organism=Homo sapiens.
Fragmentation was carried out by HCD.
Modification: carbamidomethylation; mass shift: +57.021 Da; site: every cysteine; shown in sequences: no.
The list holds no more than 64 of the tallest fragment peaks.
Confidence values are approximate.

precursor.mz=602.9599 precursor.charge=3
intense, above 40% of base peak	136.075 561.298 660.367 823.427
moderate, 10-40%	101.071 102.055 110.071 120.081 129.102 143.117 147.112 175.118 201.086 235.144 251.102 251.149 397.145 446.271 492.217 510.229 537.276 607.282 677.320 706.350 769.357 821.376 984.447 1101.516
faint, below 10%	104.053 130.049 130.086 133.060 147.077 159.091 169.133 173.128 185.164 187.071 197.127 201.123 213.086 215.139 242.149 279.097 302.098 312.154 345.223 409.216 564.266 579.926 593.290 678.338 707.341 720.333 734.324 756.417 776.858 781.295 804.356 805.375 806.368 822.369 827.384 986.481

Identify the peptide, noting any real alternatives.
IHSGDPVN[Deamidated]YYVDTAVR
Estimated confidence: secure, 99%
Could also be: none in contention

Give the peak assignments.
imm. H (110.071); imm. Y (136.075); int. PV-CO (169.133); y1 (175.118); int. PV (197.127); int. DP (213.086); int. N[Deamidated]Y-CO (251.102); b2 (251.149); int. N[Deamidated]Y (279.097); int. DPV (312.154); y3 (345.223); int. HSGD (397.145); y4 (446.271); b5-H2O (492.217); b5 (510.229); y5 (561.298); b6 (607.282); y6 (660.367); b7 (706.350); b8-NH3 (804.356); b8 (821.376); y7 (823.427); b9 (984.447); y9 (1101.516)